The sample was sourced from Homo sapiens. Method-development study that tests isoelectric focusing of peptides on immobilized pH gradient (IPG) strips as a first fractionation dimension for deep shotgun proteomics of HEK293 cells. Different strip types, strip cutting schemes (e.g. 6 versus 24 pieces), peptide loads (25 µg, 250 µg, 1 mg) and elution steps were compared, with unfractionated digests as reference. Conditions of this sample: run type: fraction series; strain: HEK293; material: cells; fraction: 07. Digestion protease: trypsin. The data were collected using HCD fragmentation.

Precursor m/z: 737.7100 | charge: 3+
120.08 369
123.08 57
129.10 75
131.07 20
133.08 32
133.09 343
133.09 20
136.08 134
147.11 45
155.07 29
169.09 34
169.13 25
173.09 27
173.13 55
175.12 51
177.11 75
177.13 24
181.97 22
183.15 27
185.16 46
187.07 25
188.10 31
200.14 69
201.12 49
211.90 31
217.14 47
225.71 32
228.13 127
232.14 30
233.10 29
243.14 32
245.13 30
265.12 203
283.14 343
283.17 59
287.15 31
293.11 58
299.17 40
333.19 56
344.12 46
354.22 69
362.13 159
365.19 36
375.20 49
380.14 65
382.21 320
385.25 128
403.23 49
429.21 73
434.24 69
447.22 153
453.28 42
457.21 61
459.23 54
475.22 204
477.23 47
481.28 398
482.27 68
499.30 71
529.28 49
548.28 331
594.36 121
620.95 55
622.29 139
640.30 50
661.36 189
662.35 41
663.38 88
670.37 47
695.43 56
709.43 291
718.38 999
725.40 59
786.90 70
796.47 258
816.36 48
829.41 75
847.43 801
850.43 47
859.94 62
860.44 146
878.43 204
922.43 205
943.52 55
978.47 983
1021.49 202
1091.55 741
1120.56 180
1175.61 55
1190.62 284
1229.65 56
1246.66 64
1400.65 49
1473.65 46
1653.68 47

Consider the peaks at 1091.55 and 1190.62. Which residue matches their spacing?
The gap amounts to 99.07; the matching residue is valine (V) at residue mass 99.07.

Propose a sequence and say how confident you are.
EYSLFPGQVVIMEGINTTGR (very high)

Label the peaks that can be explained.
m/z 175.12: y1
m/z 232.14: y2
m/z 333.19: y3
m/z 434.24: y4
m/z 548.28: y5
m/z 661.36: y6
m/z 718.38: y7
m/z 847.43: y8
m/z 978.47: y9
m/z 1091.55: y10
m/z 1190.62: y11
m/z 859.94: y16 2+
m/z 293.11: b2
m/z 380.14: b3
m/z 640.30: b5
m/z 922.43: b8
m/z 1021.49: b9
m/z 1120.56: b10
m/z 829.41: y8-H2O
m/z 362.13: b3-H2O
m/z 475.22: b4-H2O
m/z 622.29: b5-H2O
m/z 265.12: a2
m/z 173.13: internal SL-CO
m/z 187.07: internal EG
m/z 200.14: internal QV-CO
m/z 201.12: internal SL
m/z 217.14: internal IM-CO
m/z 228.13: internal QV
m/z 245.13: internal IM
m/z 283.14: internal PGQ
m/z 382.21: internal PGQV
m/z 481.28: internal PGQVV
m/z 594.36: internal PGQVVI
m/z 120.08: imm F
m/z 136.08: imm Y